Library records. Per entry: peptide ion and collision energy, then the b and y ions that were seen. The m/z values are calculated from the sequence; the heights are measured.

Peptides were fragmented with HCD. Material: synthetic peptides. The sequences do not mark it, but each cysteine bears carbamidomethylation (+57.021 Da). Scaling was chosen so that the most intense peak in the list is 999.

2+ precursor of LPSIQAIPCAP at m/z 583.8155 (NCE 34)
'116.0706': 999 (y1)
'610.3559': 926 (b6)
'723.4399': 680 (b7)
'187.1077': 376 (y2)
'211.1441': 215 (b2)
'444.1911': 211 (y4)
'298.1761': 127 (b3)
'539.3188': 112 (b5)
'347.1384': 63 (y3)
'980.5234': 60 (b9)
'411.2602': 45 (b4)
'557.2752': 35 (y5)

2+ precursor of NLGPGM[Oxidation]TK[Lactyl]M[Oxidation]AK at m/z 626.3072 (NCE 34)
'147.1128': 999 (y1)
'439.2299': 476 (b5)
'218.1499': 382 (y2)
'1024.4802': 331 (y9)
'228.1343': 214 (b2)
'512.7437': 179 (y9^2)
'553.2545': 97 (b10^2)
'967.4587': 73 (y8)
'887.4291': 60 (b8)
'687.3130': 50 (b7)
'285.1557': 38 (b3)

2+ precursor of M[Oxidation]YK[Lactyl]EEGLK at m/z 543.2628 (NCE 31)
'775.4196': 999 (y6)
'575.3035': 766 (y5)
'147.1128': 675 (y1)
'317.2183': 403 (y3)
'446.2609': 358 (y4)
'938.4829': 318 (y7)
'388.2134': 127 (y6^2)
'469.7451': 126 (y7^2)
'260.1969': 101 (y2)
'311.1060': 92 (b2)
'640.2647': 50 (b4)
'826.3287': 45 (b6)
'769.3073': 14 (b5)
'413.6680': 9 (b6^2)
'939.4128': 5 (b7)
'288.1554': 5 (y5^2)

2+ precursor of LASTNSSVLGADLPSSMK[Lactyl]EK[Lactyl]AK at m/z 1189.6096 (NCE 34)
'1149.5820': 999 (y9)
'1505.7516': 596 (y13)
'1618.8357': 353 (y14)
'1262.6660': 335 (y10)
'1377.6930': 302 (y11)
'747.4247': 260 (y5)
'418.2660': 246 (y3)
'547.3086': 212 (y4)
'1448.7301': 168 (y12)
'965.4972': 109 (y7)
'878.4652': 94 (y6)
'185.1284': 91 (b2)
'272.1605': 90 (b3)
'1052.5293': 83 (y8)
'218.1499': 58 (y2)
'147.1128': 47 (y1)

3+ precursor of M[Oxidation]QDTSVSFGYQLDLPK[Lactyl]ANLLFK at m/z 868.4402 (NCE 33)
'1002.5983': 999 (y8)
'501.8028': 287 (y8^2)
'1230.7092': 246 (y10)
'294.1812': 192 (y2)
'147.1128': 190 (y1)
'846.4720': 151 (y14^2)
'1115.6823': 149 (y9)
'969.3982': 148 (b9)
'634.3923': 128 (y5)
'276.1013': 121 (b2)
'492.1759': 113 (b4)
'705.4294': 110 (y6)
'391.1282': 100 (b3)
'1343.7933': 99 (y11)
'520.3494': 71 (y4)
'905.5455': 70 (y7)
'765.3083': 69 (b7)
'407.2653': 67 (y3)
'579.2079': 56 (b5)
'678.2763': 52 (b6)
'912.3768': 51 (b8)
'558.3448': 34 (y9^2)

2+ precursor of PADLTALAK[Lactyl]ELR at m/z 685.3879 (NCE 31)
'284.1241': 999 (b3)
'973.5677': 632 (y8)
'872.5200': 505 (y7)
'688.3988': 449 (y5)
'801.4828': 426 (y6)
'1201.6787': 372 (y10)
'169.0972': 277 (b2)
'1272.7158': 209 (y11)
'175.1190': 207 (y1)
'1086.6517': 191 (y9)
'397.2082': 190 (b4)
'617.3617': 153 (y4)
'569.2930': 118 (b6)
'498.2558': 101 (b5)
'417.2456': 92 (y3)
'288.2030': 66 (y2)
'682.3770': 59 (b7)
'753.4141': 27 (b8)
'401.2451': 19 (y6^2)
'953.5302': 12 (b9)
'1195.6569': 7 (b11)
'601.3430': 3 (y10^2)
'1082.5729': 2 (b10)

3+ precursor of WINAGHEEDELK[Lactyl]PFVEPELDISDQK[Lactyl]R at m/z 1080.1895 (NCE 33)
'1272.6431': 999 (y10)
'175.1190': 375 (y1)
'747.8466': 298 (b12^2)
'1494.6859': 281 (b12)
'1401.6857': 274 (y11)
'1294.5698': 256 (b11)
'705.3526': 203 (y5)
'818.4366': 182 (y6)
'1046.5476': 171 (y8)
'503.2936': 163 (y3)
'933.4636': 161 (y7)

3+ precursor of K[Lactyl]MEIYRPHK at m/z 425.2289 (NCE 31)
'537.2817': 999 (y8^2)
'147.1128': 857 (y1)
'471.7614': 719 (y7^2)
'700.3889': 599 (y5)
'407.2401': 504 (y6^2)
'332.1638': 295 (b2)
'461.2065': 282 (b3)
'813.4730': 250 (y6)
'191.1159': 235 (y3^2)
'381.2245': 210 (y3)
'574.2905': 175 (b4)
'564.2869': 164 (b8^2)
'284.1717': 143 (y2)
'942.5156': 130 (y7)
'350.6981': 104 (y5^2)
'447.2311': 101 (b6^2)
'537.3256': 96 (y4)
'893.4550': 68 (b6)
'495.7575': 50 (b7^2)
'269.1664': 28 (y4^2)
'737.3538': 28 (b5)
'990.5077': 27 (b7)

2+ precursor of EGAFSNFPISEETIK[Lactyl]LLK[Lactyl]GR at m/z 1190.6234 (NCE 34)
'1627.9265': 999 (y13)
'1417.7897': 353 (y11)
'858.5407': 205 (y6)
'1072.6725': 170 (y8)
'1201.7151': 158 (y9)
'432.2565': 157 (y3)
'658.4246': 157 (y5)
'545.3406': 146 (y4)
'258.1085': 137 (b3)
'232.1404': 130 (y2)
'1330.7577': 122 (y10)
'1774.9949': 98 (y14)
'1530.8738': 90 (y12)
'175.1190': 82 (y1)
'971.6248': 77 (y7)
'187.0713': 49 (b2)
'1889.0378': 44 (y15)
'753.3203': 32 (b7)
'1976.0698': 26 (y16)
'606.2518': 25 (b6)
'405.1768': 24 (b4)
'492.2089': 16 (b5)

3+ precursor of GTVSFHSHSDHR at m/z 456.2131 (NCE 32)
'312.1779': 999 (y2)
'555.2472': 552 (y9^2)
'159.0764': 371 (b2)
'175.1190': 359 (y1)
'438.1970': 321 (y7^2)
'738.3278': 272 (y6)
'604.7814': 248 (y10^2)
'514.2368': 193 (y4)
'651.2958': 156 (y5)
'511.7312': 147 (y8^2)
'875.3867': 82 (y7)
'369.6675': 80 (y6^2)
'655.3052': 58 (y11^2)
'326.1515': 42 (y5^2)
'629.3042': 23 (b6)
'427.2012': 21 (b8^2)
'427.2048': 21 (y3)
'258.1448': 7 (b3)

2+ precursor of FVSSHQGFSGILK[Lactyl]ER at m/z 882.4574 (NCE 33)
'1078.5891': 999 (y9)
'1206.6477': 537 (y10)
'874.4993': 179 (y7)
'175.1190': 159 (y1)
'1021.5677': 150 (y8)
'672.3569': 148 (y11^2)
'1517.7706': 134 (y13)
'787.4672': 116 (y6)
'1343.7067': 109 (y11)
'686.3256': 96 (b6)
'617.3617': 95 (y4)
'558.2671': 90 (b5)
'247.1441': 83 (b2)
'759.3890': 81 (y13^2)
'504.2776': 58 (y3)
'715.8730': 56 (y12^2)
'743.3471': 51 (b7)
'808.9232': 46 (y14^2)
'304.1616': 41 (y2)
'1034.4690': 40 (b10)
'730.4457': 38 (y5)
'1147.5531': 38 (b11)
'1430.7386': 28 (y12)

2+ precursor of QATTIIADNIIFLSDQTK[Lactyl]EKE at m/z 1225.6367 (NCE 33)
'1036.4794': 999 (y8)
'1296.6318': 826 (y10)
'1409.7158': 565 (y11)
'1149.5634': 496 (y9)
'706.3618': 424 (y5)
'605.3141': 349 (y4)
'200.1030': 300 (b2)
'276.1554': 295 (y2)
'1822.9069': 292 (y15)
'834.4203': 288 (y6)
'515.2824': 278 (b5)
'949.4473': 273 (y7)
'301.1506': 229 (b3)
'402.1983': 214 (b4)
'1935.9910': 195 (y16)
'1751.8698': 164 (y14)
'1636.8429': 152 (y13)
'1023.5413': 142 (b18^2)
'1522.7999': 109 (y12)
'928.4734': 87 (b9)
'405.1980': 76 (y3)

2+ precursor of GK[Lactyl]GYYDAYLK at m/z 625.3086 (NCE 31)
'992.4724': 999 (y8)
'258.1448': 653 (b2)
'147.1128': 389 (y1)
'315.1663': 328 (b3)
'772.3876': 208 (y6)
'260.1969': 205 (y2)
'494.2973': 204 (y4)
'423.2602': 173 (y3)
'935.4509': 149 (y7)
'609.3243': 122 (y5)
'478.2296': 63 (b4)
'321.1501': 18 (b5^2)
'596.7979': 17 (y9^2)
'414.1821': 10 (b7^2)
'990.4203': 10 (b8)
'756.3199': 7 (b6)
'641.2930': 6 (b5)
'468.2291': 4 (y7^2)
'1192.5885': 2 (y9)

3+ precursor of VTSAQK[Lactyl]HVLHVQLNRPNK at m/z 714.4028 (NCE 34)
'971.0425': 999 (y16^2)
'869.4952': 635 (y7)
'827.9786': 488 (y13^2)
'727.9206': 475 (y12^2)
'1021.5663': 436 (y17^2)
'968.5636': 425 (y8)
'1105.6226': 415 (y9)
'1218.7065': 381 (y10)
'927.5265': 371 (y15^2)
'201.1234': 338 (b2)
'892.4999': 304 (b15^2)
'892.0079': 278 (y14^2)
'741.4366': 257 (y6)
'1317.7750': 180 (y11)
'659.3911': 168 (y11^2)
'553.3149': 161 (y9^2)
'824.4261': 160 (b7)
'628.3525': 137 (y5)
'484.7854': 131 (y8^2)
'1454.8339': 117 (y12)
'358.2085': 114 (y3)
'147.1128': 111 (y1)
'1036.5786': 104 (b9)
'587.3224': 103 (b10^2)
'487.2511': 101 (b5)
'923.4945': 88 (b8)
'609.8569': 83 (y10^2)
'1173.6375': 64 (b10)
'700.8859': 59 (b12^2)
'462.2509': 53 (b8^2)
'131.0815': 51 (y2^2)
'687.3672': 41 (b6)
'359.1925': 40 (b4)
'514.3096': 37 (y4)
'636.8566': 33 (b11^2)
'371.2219': 32 (y6^2)